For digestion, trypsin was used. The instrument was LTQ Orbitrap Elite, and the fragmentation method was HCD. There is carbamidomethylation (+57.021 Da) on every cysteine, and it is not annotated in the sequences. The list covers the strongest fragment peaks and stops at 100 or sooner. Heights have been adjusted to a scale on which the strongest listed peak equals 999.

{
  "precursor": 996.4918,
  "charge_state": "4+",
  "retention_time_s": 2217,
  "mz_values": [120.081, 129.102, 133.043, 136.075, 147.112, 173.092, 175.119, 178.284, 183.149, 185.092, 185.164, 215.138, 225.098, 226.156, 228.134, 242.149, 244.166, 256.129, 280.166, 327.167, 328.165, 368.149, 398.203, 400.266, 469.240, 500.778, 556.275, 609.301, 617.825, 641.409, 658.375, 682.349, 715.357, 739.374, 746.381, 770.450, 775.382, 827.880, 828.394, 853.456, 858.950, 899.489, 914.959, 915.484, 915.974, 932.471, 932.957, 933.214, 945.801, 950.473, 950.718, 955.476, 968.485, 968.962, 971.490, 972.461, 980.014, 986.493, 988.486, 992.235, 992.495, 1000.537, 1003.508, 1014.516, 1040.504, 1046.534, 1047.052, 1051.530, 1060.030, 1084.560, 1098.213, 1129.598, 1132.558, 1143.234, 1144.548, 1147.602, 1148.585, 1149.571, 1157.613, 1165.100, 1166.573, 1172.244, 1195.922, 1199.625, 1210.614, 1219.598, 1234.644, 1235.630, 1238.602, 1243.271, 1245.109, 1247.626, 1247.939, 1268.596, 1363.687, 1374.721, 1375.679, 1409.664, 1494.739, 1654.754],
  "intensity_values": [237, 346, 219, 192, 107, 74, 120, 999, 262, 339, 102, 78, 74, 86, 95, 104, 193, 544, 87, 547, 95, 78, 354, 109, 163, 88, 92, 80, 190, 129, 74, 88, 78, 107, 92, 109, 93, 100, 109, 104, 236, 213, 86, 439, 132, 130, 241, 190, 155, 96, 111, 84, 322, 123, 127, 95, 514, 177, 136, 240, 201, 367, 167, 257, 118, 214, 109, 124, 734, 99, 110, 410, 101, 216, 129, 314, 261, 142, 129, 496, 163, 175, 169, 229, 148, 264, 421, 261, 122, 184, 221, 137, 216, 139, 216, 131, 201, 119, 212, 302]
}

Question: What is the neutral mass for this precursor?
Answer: That works out to 3981.938 Da: (m/z − 1.00728) × 4.

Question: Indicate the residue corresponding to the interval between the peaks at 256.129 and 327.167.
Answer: A residue mass of 71.037, that of alanine (A), matches the observed gap of 71.038.

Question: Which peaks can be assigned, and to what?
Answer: 147.11 [y(1) +K], 244.17 [y(2) +P], 400.27 [y(3) +R], 641.41 [y(5) +QL], 770.45 [y(6) +E], 899.49 [y(7) +E], 1000.54 [y(8) +T], 500.78 [y(8)++], 1147.60 [y(9) +F], 1234.64 [y(10) +S], 617.83 [y(10)++], 1363.69 [y(11) +E], 682.35 [y(11)++], 1494.74 [y(12) +M], 1654.75 [y(13) +C], 827.88 [y(13)++], 932.96 [y(15)++ +PI], 945.80 [y(23)+++], 1143.23 [y(28)+++], 1172.24 [y(29)+++ +S], 1195.92 [y(30)+++ +A], 1243.27 [y(32)+++ +AA], 950.47 [y(33)++++ +A], 185.09 [b(2) +[Acetyl]-AA], 256.13 [b(3) +A], 327.17 [b(4) +A], 398.20 [b(5) +A], 469.24 [b(6) +A], 556.28 [b(7) +S], 1148.59 [b(12)], 1219.60 [b(13) +A], 858.95 [b(17)++], 915.48 [b(18)++ +L], 980.01 [b(19)++ +E], 1060.03 [b(20)++ +C], 739.37 [b(21)+++ +P], 1165.10 [b(22)++ +I], 1245.11 [b(23)++ +C], 129.10 [y(1)-H2O], 226.16 [y(2)-H2O], 1129.60 [y(9)-H2O], 971.49 [b(19)-NH3++], 1051.53 [b(20)-NH3++], 1409.66 [b(26)-H2O++], 228.13 [a(3)], 992.24 [parent-NH3++++], 225.10 [SH internal], 242.15 [QL internal], 120.08 [imm F], 133.04 [imm C(cam)], 950.72 [y(33)++++ M+1], 992.50 [parent-NH3++++ M+1]

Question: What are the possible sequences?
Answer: [Acetyl]-AAAAAASHLNLDALREVLECPICMESFTEEQLRPK
Confidence in the match: 99%